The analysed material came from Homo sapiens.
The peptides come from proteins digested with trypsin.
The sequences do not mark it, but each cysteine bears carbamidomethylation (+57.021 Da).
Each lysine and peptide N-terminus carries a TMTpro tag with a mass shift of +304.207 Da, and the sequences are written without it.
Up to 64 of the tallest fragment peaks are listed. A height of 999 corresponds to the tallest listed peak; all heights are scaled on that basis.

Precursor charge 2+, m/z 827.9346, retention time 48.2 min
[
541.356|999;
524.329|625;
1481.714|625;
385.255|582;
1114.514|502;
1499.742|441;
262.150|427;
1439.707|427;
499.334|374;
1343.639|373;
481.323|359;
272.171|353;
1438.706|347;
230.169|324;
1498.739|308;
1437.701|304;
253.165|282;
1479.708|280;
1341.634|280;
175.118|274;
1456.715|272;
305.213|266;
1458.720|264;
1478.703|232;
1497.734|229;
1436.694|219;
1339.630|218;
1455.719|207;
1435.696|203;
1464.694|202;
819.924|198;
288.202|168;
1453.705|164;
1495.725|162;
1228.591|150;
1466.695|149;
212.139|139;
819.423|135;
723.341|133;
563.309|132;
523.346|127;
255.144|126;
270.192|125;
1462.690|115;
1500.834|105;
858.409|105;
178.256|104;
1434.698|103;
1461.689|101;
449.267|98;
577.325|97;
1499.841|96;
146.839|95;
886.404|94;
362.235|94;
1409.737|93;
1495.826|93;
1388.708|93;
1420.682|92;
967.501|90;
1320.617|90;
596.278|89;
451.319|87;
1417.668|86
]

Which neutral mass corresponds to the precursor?
It is 1653.855 Da, since (m/z − 1.00728) × 2 gives that value.

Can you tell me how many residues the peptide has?
It contains 11 residues.

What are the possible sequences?
SGNCYLDIRPR (near certain, 98%)

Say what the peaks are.
541.356: y4 | 524.329: y4-NH3 | 1114.514: b7 | 272.171: y2 | 175.118: y1 | 305.213: tag ion | 819.924: parent-NH3 2+ 13C | 819.423: parent-NH3 2+ | 723.341: b4 | 563.309: b3 | 523.346: y4-H2O | 255.144: y2-NH3 | 858.409: a5 | 449.267: b2 | 886.404: b5

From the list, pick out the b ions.
b2, b3, b4, b5 and b7.

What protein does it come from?
Fibrillin-1 (FBN1, P35555), residues 1531 to 1541.

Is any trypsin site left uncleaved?
No missed cleavages.

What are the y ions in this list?
y1, y2 and y4.